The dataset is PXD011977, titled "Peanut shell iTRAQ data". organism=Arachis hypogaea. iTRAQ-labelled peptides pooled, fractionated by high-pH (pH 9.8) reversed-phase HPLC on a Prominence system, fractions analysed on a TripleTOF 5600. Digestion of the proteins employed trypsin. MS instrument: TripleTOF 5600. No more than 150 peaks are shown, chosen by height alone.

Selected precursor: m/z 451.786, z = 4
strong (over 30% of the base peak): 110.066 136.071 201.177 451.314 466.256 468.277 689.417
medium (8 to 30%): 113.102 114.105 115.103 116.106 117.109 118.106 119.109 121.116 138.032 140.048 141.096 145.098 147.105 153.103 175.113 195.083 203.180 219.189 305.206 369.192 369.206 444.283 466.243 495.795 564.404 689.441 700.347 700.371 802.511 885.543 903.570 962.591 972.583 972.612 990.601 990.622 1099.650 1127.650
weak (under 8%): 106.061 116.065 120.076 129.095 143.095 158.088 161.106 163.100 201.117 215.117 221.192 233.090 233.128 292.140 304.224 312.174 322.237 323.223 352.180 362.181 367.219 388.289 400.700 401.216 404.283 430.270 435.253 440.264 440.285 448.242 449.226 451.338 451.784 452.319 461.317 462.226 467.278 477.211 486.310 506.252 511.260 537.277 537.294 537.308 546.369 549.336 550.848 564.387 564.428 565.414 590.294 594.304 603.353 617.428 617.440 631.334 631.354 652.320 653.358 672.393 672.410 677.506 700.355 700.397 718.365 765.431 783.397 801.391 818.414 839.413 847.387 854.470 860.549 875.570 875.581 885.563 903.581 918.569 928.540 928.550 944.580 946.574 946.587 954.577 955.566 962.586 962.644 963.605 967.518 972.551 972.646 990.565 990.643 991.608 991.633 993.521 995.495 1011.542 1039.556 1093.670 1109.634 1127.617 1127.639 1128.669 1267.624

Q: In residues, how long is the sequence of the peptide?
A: It contains 10 residues.

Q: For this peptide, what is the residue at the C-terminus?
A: Lysine, symbol K.

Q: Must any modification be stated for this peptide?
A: Yes; an iTRAQ 8-plex tag on the N-terminus and an iTRAQ 8-plex tag on K10.

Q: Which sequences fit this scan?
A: {"[iTRAQ8plex]-RIDLTSHIIK[iTRAQ8plex]": "99%"}

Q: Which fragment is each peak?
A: 564.404: y2 +IK[iTRAQ8plex], 672.410: y9^2+, 461.317: b1 +[iTRAQ8plex]-R, 689.417: b3 +ID, 802.511: b4 +L, 903.570: b5 +T, 990.601: b6 +S, 495.795: b6^2+, 1127.650: b7 +H, 672.393: b3-17, 885.543: b5-18, 972.583: b6-18, 1109.634: b7-18, 875.570: a5, 962.591: a6, 1099.650: a7, 113.102: reporter ion, 114.105: reporter ion, 115.103: reporter ion, 116.106: reporter ion, 117.109: reporter ion, 118.106: reporter ion, 119.109: reporter ion, 121.116: reporter ion, 991.608: b6 M+1

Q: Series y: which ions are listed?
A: y2 and y9.

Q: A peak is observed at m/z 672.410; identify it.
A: m/z 672.410 is y9^2+: the last 9 residues (IDLTSHIIK), charge 2+.

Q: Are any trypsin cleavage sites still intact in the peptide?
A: The missed-cleavage count is 1, with no cut after R1.